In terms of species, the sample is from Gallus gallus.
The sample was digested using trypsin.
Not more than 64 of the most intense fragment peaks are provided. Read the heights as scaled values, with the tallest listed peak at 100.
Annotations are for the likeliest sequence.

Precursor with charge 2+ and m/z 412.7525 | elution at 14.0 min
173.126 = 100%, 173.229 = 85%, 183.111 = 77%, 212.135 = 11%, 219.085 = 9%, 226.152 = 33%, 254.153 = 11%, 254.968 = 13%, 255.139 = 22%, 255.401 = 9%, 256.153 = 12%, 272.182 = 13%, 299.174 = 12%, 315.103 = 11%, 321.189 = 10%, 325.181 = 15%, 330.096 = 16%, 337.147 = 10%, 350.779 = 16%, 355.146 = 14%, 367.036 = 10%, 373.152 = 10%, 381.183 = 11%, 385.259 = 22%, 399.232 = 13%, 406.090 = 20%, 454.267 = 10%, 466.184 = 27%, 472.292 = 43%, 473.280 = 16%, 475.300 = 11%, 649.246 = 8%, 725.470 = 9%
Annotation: y2 = 272.182, y3 = 385.259, y4 = 472.292, y2-NH3 = 255.139, y4-H2O = 454.267, a3 = 212.135
Interpretation: AAPLSLPR 90%
Modifications: none | Precursor error: -1.4 ppm | Explained intensity: 17% | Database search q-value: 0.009 | Species: Gallus gallus | Residues whose order the peaks leave open: A1-L4, P7-R8